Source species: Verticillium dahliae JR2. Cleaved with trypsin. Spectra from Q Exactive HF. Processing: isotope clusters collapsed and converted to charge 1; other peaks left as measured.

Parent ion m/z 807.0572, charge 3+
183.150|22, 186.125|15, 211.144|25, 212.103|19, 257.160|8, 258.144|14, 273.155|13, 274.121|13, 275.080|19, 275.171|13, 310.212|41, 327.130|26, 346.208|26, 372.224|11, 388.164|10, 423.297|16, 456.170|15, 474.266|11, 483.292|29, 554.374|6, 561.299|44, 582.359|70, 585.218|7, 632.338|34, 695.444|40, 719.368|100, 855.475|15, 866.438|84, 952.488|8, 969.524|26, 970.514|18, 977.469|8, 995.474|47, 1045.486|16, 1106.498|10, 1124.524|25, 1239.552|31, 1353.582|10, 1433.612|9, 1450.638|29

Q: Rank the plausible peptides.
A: SGKPIVIC[Carbamidomethyl]NPNDEEFSASQAQK (99%)

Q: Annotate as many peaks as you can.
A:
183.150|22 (PI-28 internal), 186.125|15 (GK internal), 211.144|25 (PI internal), 212.103|19 (NP internal), 257.160|8 (y2-18), 258.144|14 (y2-17), 273.155|13 (b3), 274.121|13 (IC[Carbamidomethyl] internal), 275.080|19 (C[Carbamidomethyl]N internal), 275.171|13 (y2), 310.212|41 (PIV internal), 327.130|26 (PND internal), 346.208|26 (y3), 372.224|11 (none), 388.164|10 (IC[Carbamidomethyl]N internal), 423.297|16 (PIVI internal), 456.170|15 (PNDE internal), 474.266|11 (y4), 483.292|29 (b5), 554.374|6 (none), 561.299|44 (y5), 582.359|70 (b6), 585.218|7 (PNDEE internal), 632.338|34 (y6), 695.444|40 (b7), 719.368|100 (y7), 855.475|15 (b8), 866.438|84 (y8), 952.488|8 (b9-17), 969.524|26 (b9), 970.514|18 (none), 977.469|8 (y9-18), 995.474|47 (y9), 1045.486|16 (none), 1106.498|10 (y10-18), 1124.524|25 (y10), 1239.552|31 (y11), 1353.582|10 (y12), 1433.612|9 (y13-17), 1450.638|29 (y13)

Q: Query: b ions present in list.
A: b3, b5, b6, b7, b8 and b9.

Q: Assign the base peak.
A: For m/z 719.368, the assignment is y7: the last 7 residues (SASQAQK), charge 1+.

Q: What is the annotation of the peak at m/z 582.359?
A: The m/z 582.359 peak is b6, meaning the first 6 residues (SGKPIV), charge 1+.